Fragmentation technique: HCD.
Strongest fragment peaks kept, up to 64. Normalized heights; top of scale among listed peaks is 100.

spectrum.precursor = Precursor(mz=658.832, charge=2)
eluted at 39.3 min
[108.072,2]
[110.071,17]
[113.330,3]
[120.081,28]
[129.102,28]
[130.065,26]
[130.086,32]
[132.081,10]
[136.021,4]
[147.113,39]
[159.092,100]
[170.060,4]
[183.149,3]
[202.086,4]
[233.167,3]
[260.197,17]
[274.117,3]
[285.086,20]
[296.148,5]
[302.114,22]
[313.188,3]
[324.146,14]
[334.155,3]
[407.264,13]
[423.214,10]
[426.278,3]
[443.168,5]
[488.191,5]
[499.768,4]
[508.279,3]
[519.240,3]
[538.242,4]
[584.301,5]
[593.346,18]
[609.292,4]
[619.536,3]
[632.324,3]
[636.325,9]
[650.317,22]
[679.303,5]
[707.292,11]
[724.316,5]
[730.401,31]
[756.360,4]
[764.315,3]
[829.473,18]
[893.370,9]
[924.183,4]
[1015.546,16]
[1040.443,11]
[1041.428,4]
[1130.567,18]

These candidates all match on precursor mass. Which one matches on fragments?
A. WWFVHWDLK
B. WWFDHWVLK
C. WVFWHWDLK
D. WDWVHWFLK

WDWVHWFLK, option D.

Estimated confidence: very strong
Fragment annotation:
m/z 159.092: immonium W
m/z 147.113: y1
m/z 130.086: y1-NH3
m/z 730.401: y5
m/z 129.102: y1-H2O
m/z 120.081: immonium F
m/z 650.317: precursor-NH3++
m/z 302.114: b2
m/z 593.346: y4
m/z 1130.567: y8
m/z 829.473: y6
m/z 260.197: y2
m/z 110.071: immonium H
m/z 1015.546: y7
m/z 324.146: internal-HW
m/z 407.264: y3
m/z 423.214: internal-WVH
m/z 488.191: b3
m/z 296.148: internal-HW-CO
m/z 724.316: b5
m/z 584.301: internal-HWFL
m/z 499.768: y7-NH3++
m/z 538.242: internal-DWVH
m/z 609.292: internal-WVHW
m/z 274.117: a2
m/z 508.279: y7++
m/z 334.155: internal-WF